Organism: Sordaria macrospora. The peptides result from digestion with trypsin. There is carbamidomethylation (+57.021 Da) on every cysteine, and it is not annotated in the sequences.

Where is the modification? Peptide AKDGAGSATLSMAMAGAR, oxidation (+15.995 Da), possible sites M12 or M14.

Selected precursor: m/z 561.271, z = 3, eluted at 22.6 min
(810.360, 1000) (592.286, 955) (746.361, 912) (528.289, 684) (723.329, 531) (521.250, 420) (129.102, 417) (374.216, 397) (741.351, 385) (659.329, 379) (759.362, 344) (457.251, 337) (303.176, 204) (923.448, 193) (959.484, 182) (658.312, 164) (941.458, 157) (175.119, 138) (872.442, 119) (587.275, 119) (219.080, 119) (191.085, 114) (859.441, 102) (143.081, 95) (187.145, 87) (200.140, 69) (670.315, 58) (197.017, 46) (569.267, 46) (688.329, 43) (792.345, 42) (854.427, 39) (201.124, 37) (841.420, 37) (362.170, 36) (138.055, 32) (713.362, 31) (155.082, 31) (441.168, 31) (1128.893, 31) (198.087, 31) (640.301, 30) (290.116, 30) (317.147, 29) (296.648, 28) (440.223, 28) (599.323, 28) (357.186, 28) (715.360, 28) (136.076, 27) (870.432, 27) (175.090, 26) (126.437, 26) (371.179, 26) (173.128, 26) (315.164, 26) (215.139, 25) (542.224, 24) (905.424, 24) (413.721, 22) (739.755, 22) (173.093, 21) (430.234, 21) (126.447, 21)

Result: site M14, AKDGAGSATLSMAM[Oxidation]AGAR. The site that agrees with y6++ at 296.648, y5+ at 521.250 and y6+ at 592.286 is M14 and not M12.

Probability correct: 99%
Annotated peaks: y8+ (810.36) | y6+ (592.29) | y8-CH4SO+ (746.36) | y6-CH4SO+ (528.29) | y7+ (723.33) | y5+ (521.25) | y4+ (374.22) | b9-H2O+ (741.35) | y7-CH4SO+ (659.33) | b9+ (759.36) | y5-CH4SO+ (457.25) | y3+ (303.18) | y9+ (923.45) | b11+ (959.48) | b8+ (658.31) | b11-H2O+ (941.46) | y1+ (175.12) | b10+ (872.44) | b7+ (587.28) | internal-SM (219.08) | internal-SM-CO (191.09) | y9-CH4SO+ (859.44) | internal-TL-CO (187.15) | b2+ (200.14) | b7-H2O+ (569.27) | y8-H2O+ (792.35) | b10-H2O+ (854.43) | internal-LS (201.12) | y7++ (362.17) | internal-AT-H2O (155.08) | b8-H2O+ (640.30) | internal-SMA (290.12) | internal-GSAT (317.15) | y6++ (296.65) | y4-NH3+ (357.19) | b9-H2O++ (371.18) | internal-LS-CO (173.13) | b3+ (315.16) | internal-TL (215.14) | y9-H2O+ (905.42) | internal-AT (173.09)